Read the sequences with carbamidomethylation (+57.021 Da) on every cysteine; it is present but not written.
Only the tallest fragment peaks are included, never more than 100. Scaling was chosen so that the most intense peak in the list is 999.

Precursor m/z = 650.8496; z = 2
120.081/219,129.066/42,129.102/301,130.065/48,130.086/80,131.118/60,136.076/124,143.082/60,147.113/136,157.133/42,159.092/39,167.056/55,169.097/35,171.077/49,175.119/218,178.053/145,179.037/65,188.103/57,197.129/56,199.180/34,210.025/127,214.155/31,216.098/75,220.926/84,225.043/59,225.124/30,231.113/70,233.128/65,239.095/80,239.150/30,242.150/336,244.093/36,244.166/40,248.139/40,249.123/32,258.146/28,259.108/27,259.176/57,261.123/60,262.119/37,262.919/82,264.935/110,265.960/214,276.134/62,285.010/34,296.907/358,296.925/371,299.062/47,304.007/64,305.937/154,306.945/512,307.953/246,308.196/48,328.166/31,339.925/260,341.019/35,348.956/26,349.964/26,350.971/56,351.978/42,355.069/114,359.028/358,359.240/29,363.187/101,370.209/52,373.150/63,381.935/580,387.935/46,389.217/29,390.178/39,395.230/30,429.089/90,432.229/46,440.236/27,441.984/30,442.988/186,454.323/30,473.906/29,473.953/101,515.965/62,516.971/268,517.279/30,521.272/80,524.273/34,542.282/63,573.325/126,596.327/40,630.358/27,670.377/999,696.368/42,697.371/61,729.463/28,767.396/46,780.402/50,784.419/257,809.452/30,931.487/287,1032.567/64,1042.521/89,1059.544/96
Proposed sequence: GAIQFNPPLSEK
P(correct): 99%
Calculated mass: 1299.6823 Da
Precursor error: +1.8 ppm
Intensity explained: 33%
Bond coverage: 8 of 11
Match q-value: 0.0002
Source protein: Lysine-specific histone demethylase 2 (KDM1B, Q8NB78)
Position in protein: 635-646
Protein's organism: Homo sapiens
Observed mass: 1299.685 Da
Stretches of unproven order: G1-A2, P8-L9, S10-E11
Fragment annotation:
  147.11 y1
  363.19 y3
  573.33 y5
  670.38 y6
  784.42 y7
  931.49 y8
  1059.54 y9
  129.07 b2
  242.15 b3
  370.21 b4
  517.28 b5
  129.10 y1-H2O
  130.09 y1-NH3
  258.15 y2-H2O
  767.40 y7-NH3
  1042.52 y9-NH3
  521.27 y9-H2O^2
  214.16 a3
  308.20 int. PPL
  389.22 int. IQF
  390.18 int. QFN
  395.23 int. PPLS
  524.27 int. PPLSE
  120.08 Imm-F

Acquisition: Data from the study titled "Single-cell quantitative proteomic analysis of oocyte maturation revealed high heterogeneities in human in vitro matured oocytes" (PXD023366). Sample species: Homo sapiens. Sample details: material: oocyte (single cell); time: metaphase II; treatment: in vitro maturation. Peptides were produced with trypsin as the protease. Instrument = Q Exactive HF; fragmentation = HCD.